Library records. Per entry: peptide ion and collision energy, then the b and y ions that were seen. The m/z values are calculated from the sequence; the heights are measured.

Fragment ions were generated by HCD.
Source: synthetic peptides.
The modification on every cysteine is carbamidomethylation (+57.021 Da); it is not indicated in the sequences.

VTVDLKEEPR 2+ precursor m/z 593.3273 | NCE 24
175.119	7	y1
201.123	22	b2
272.172	100	y2
386.222	4	y6++
401.214	11	y3
415.219	17	b4
443.735	15	y7++
493.269	47	y8++
528.303	9	b5
530.257	25	y4
543.793	48	y9++
656.398	2	b6
658.352	29	y5
771.436	23	y6
785.440	7	b7
886.463	34	y7
914.483	64	b8
985.531	23	y8
1086.579	2	y9

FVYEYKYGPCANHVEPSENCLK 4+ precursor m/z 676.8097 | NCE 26
147.113	3	y1
247.144	25	b2
410.207	2	b3
424.203	5	y7++
534.270	2	y4
539.250	3	b4
606.788	3	y10++
668.309	6	y17+++
722.663	14	y18+++
765.677	10	y19+++
779.343	2	y13++
815.361	5	b13++
820.032	100	y20+++
827.869	5	y14++
847.398	14	y7
853.054	8	y21+++
853.375	14	b21+++
856.380	11	y15++
929.417	3	b15++
937.912	16	y16++
976.440	10	y8
1001.959	3	y17++
1075.509	5	y9
1083.491	3	y18++

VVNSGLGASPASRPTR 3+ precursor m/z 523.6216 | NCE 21
199.144	21	b2
313.187	5	b3
400.219	3	b4
436.241	3	y8++
457.241	2	b5
471.759	4	y9++
500.270	34	y10++
556.812	12	y11++
570.325	4	b6
585.323	23	y12++
628.839	21	y13++
685.860	100	y14++
735.395	6	y15++

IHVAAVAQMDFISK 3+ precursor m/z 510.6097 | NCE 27
147.113	14	y1
234.145	20	y2
251.150	10	b2
296.184	2	b6++
331.703	16	b7++
347.229	4	y3
350.219	9	b3
370.686	6	y6++
421.256	10	b4
434.715	6	y7++
492.293	80	b5
494.297	21	y4
591.361	100	b6
609.324	46	y5
662.398	37	b7
708.869	8	y13++
740.365	84	y6
790.457	18	b8
868.423	29	y7
939.460	13	y8

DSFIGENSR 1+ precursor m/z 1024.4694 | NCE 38
175.119	48	y1
203.066	18	b2
262.151	20	y2
350.135	38	b3
376.194	41	y3
463.219	6	b4
505.237	6	y4
520.240	10	b5
562.258	17	y5
649.283	4	b6
675.342	10	y6
822.410	8	y7
909.442	100	y8

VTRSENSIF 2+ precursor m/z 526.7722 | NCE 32
166.086	48	y1
201.123	2	b2
279.170	4	y2
344.175	3	b6++
357.224	2	b3
387.691	7	b7++
444.257	2	b4
573.299	6	b5
687.342	15	b6
774.374	100	b7
852.421	3	y7
887.458	28	b8
953.469	3	y8

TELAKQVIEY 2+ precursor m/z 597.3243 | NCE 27
182.081	100	y1
231.098	72	b2
311.124	20	y2
344.182	16	b3
385.724	8	b7++
415.219	12	b4
424.208	5	y3
442.266	6	b8++
506.787	7	b9++
543.314	9	b5
671.372	20	b6
770.441	72	b7
779.430	10	y6
850.467	17	y7
883.525	65	b8
963.551	36	y8
1012.567	30	b9
1092.594	2	y9